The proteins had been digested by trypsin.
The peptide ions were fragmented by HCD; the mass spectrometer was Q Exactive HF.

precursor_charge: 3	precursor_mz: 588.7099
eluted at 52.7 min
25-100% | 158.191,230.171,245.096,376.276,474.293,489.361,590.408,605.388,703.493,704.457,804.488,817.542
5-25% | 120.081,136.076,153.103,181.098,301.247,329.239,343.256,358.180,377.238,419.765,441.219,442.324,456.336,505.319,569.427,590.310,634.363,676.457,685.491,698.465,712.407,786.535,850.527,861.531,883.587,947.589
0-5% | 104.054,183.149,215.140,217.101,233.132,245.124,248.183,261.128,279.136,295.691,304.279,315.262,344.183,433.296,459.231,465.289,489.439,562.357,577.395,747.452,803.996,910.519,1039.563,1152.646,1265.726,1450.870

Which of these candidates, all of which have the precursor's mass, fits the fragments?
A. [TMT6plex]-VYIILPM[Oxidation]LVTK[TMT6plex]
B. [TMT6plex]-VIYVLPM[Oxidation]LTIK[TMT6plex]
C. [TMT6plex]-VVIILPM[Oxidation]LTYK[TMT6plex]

(B)
b and y ions that find a matching peak: 3 for A, 12 for B and 3 for C.

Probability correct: 99%
Annotated peaks:
m/z 590.408: y3
m/z 704.457: b4
m/z 376.276: y1
m/z 817.542: b5
m/z 245.096: int PM[Oxidation]
m/z 605.388: b3
m/z 489.361: y2
m/z 703.493: y4
m/z 230.171: tag ion
m/z 474.293: y6^2
m/z 442.324: b2
m/z 329.239: b1
m/z 136.076: Y immonium
m/z 883.587: y6-CH4SO
m/z 358.180: int LPM[Oxidation]
m/z 676.457: a4
m/z 786.535: y5-CH4SO
m/z 947.589: y6
m/z 850.527: y5
m/z 301.247: a1
m/z 217.101: int PM[Oxidation]-CO
m/z 233.132: int M[Oxidation]L-CO
m/z 459.231: int PM[Oxidation]LT
m/z 215.140: int LT
m/z 577.395: a3
m/z 465.289: y6-H2O^2
m/z 261.128: int M[Oxidation]L
m/z 104.054: M immonium